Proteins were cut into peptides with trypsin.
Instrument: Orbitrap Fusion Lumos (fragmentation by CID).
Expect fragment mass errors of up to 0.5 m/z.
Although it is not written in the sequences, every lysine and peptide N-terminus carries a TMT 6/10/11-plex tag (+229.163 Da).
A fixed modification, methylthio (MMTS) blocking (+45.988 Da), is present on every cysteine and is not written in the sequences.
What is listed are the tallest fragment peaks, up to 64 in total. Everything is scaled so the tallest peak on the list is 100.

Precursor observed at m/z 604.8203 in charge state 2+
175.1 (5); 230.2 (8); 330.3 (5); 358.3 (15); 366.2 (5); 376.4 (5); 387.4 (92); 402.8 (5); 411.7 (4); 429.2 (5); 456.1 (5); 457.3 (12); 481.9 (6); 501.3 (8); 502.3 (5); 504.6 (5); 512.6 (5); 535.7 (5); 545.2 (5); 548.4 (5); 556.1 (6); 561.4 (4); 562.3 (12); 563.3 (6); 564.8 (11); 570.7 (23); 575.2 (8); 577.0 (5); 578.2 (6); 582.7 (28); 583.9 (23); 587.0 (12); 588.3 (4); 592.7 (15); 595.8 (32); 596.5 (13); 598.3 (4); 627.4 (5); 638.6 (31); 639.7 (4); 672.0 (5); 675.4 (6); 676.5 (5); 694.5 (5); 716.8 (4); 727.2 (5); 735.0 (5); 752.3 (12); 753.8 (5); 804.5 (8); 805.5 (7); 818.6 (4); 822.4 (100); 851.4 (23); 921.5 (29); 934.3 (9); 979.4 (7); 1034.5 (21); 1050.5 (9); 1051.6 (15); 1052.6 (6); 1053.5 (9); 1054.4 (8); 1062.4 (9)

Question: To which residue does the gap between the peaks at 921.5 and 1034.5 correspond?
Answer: Spacing 113.0 -> leucine or isoleucine (L/I), residue mass 113.1.

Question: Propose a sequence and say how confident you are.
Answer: QVCTDVIR (prob. 95%)

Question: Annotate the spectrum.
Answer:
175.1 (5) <y1>; 230.2 (8) <n/a>; 330.3 (5) <a1>; 358.3 (15) <b1>; 366.2 (5) <n/a>; 376.4 (5) <n/a>; 387.4 (92) <y3>; 402.8 (5) <n/a>; 411.7 (4) <n/a>; 429.2 (5) <n/a>; 456.1 (5) <n/a>; 457.3 (12) <b2>; 481.9 (6) <n/a>; 501.3 (8) <n/a>; 502.3 (5) <n/a>; 504.6 (5) <n/a>; 512.6 (5) <n/a>; 535.7 (5) <n/a>; 545.2 (5) <n/a>; 548.4 (5) <n/a>; 556.1 (6) <n/a>; 561.4 (4) <n/a>; 562.3 (12) <n/a>; 563.3 (6) <n/a>; 564.8 (11) <n/a>; 570.7 (23) <n/a>; 575.2 (8) <n/a>; 577.0 (5) <n/a>; 578.2 (6) <n/a>; 582.7 (28) <n/a>; 583.9 (23) <n/a>; 587.0 (12) <n/a>; 588.3 (4) <n/a>; 592.7 (15) <n/a>; 595.8 (32) <precursor-H2O^2+>; 596.5 (13) <n/a>; 598.3 (4) <n/a>; 627.4 (5) <n/a>; 638.6 (31) <n/a>; 639.7 (4) <n/a>; 672.0 (5) <n/a>; 675.4 (6) <n/a>; 676.5 (5) <n/a>; 694.5 (5) <n/a>; 716.8 (4) <n/a>; 727.2 (5) <n/a>; 735.0 (5) <n/a>; 752.3 (12) <y6>; 753.8 (5) <n/a>; 804.5 (8) <b5-H2O>; 805.5 (7) <n/a>; 818.6 (4) <n/a>; 822.4 (100) <b5>; 851.4 (23) <y7>; 921.5 (29) <b6>; 934.3 (9) <n/a>; 979.4 (7) <n/a>; 1034.5 (21) <b7>; 1050.5 (9) <n/a>; 1051.6 (15) <n/a>; 1052.6 (6) <n/a>; 1053.5 (9) <n/a>; 1054.4 (8) <n/a>; 1062.4 (9) <n/a>

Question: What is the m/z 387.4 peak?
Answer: Peak m/z 387.4 -> y3: the last 3 residues (VIR), charge 1+.

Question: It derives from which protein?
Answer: Collagen alpha-1(XXI) chain (COL21A1, Q96P44), residues 795 to 802.

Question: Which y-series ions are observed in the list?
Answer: y1, y3, y6 and y7.

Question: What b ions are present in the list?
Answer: b1, b2, b5, b6 and b7.